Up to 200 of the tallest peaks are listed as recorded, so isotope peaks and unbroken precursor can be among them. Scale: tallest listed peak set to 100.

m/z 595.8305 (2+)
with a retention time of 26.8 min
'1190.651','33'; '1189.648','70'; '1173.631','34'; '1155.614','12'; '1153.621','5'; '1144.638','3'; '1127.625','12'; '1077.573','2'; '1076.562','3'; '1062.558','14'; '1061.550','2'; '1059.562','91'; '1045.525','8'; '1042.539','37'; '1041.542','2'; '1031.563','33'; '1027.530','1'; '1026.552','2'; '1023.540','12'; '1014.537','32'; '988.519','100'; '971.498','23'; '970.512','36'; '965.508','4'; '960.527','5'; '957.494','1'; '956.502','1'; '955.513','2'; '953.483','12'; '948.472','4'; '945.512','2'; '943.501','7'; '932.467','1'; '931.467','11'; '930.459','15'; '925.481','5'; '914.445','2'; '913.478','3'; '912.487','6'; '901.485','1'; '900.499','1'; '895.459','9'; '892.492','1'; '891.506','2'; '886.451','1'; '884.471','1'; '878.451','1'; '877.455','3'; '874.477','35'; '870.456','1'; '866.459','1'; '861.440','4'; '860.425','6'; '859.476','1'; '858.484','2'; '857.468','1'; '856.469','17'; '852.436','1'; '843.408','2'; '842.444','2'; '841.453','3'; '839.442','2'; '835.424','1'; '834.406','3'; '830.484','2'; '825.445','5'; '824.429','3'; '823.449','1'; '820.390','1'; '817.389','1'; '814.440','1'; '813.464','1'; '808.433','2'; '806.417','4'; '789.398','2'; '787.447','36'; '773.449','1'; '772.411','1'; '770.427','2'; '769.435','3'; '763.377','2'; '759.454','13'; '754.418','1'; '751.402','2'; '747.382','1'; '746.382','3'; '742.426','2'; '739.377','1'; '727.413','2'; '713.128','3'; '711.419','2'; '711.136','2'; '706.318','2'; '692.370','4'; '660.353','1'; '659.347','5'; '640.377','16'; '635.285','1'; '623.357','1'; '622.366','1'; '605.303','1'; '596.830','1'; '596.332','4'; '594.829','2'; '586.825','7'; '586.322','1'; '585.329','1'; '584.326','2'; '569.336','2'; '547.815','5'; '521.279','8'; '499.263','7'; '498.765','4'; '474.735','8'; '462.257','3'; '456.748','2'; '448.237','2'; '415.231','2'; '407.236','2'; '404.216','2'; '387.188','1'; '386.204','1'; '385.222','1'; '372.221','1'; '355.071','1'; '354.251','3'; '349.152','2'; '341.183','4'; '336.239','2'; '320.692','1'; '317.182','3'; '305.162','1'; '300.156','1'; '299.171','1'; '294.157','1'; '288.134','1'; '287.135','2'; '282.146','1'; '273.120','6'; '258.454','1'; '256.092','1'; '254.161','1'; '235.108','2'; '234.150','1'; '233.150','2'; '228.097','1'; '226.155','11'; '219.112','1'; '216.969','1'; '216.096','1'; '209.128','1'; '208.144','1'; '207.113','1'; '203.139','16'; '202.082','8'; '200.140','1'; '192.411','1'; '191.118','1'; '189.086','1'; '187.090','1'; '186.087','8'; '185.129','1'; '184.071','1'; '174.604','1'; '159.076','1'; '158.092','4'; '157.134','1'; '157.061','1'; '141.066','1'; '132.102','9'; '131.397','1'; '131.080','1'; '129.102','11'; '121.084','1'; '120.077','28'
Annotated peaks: {"132.102": "y(1)", "203.139": "y(2)", "317.182": "y(3)", "404.216": "y(4)", "965.508": "y(10)", "1062.558": "y(11)", "226.155": "b(2)", "354.251": "b(3)", "569.336": "b(6)", "640.377": "b(7)", "320.692": "b(7)^2", "787.447": "b(8)", "874.477": "b(9)", "988.519": "b(10)", "1059.562": "b(11)", "185.129": "y(2)-H2O", "299.171": "y(3)-H2O", "300.156": "y(3)-NH3", "386.204": "y(4)-H2O", "387.188": "y(4)-NH3", "820.390": "y(9)-NH3", "948.472": "y(10)-NH3", "1045.525": "y(11)-NH3", "208.144": "b(2)-H2O", "209.128": "b(2)-NH3", "336.239": "b(3)-H2O", "622.366": "b(7)-H2O", "623.357": "b(7)-NH3", "769.435": "b(8)-H2O", "385.222": "b(8)-H2O^2", "856.469": "b(9)-H2O", "970.512": "b(10)-H2O", "971.498": "b(10)-NH3", "1041.542": "b(11)-H2O", "1042.539": "b(11)-NH3", "521.279": "b(11)-H2O^2", "759.454": "a(8)", "960.527": "a(10)", "1031.563": "a(11)", "586.825": "precursor-H2O^2", "1190.651": "precursor", "131.080": "int. TG-CO", "141.066": "int. TG-H2O", "158.092": "int. NA-CO", "159.076": "int. TG", "184.071": "int. SN-H2O", "186.087": "int. NA", "191.118": "int. AF-CO", "202.082": "int. SN", "207.113": "int. FS-CO", "216.096": "int. TGG", "219.112": "int. AF", "235.108": "int. FS", "273.120": "int. SNA", "287.135": "int. TGGA", "349.152": "int. FSN", "187.090": "int. NA M+1", "857.468": "b(9)-H2O M+1"}
Proposed peptide: KPKTGGAFSNAL [99%]
Modifications: none
Formula: C53H87N15O16
Monoisotopic mass: 1189.6455 Da
Precursor mass error: +0.8 ppm
Matched intensity: 57%
Organism: Homo sapiens
Observed mass: 1189.646 Da

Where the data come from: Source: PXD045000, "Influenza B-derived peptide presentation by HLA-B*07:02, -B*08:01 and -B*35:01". The specimen is from Homo sapiens. The sample: strain: C1R.B*07:02; material: B-lymphoblastoid cells; genotype: transfected with HLA-B*07:02; treatment: uninfected; extract: HLA class I peptides immunopurified with W6/32 antibody; fraction: pool 4. The peptides were analyzed without enzymatic digestion. Acquisition instrument: Q Exactive.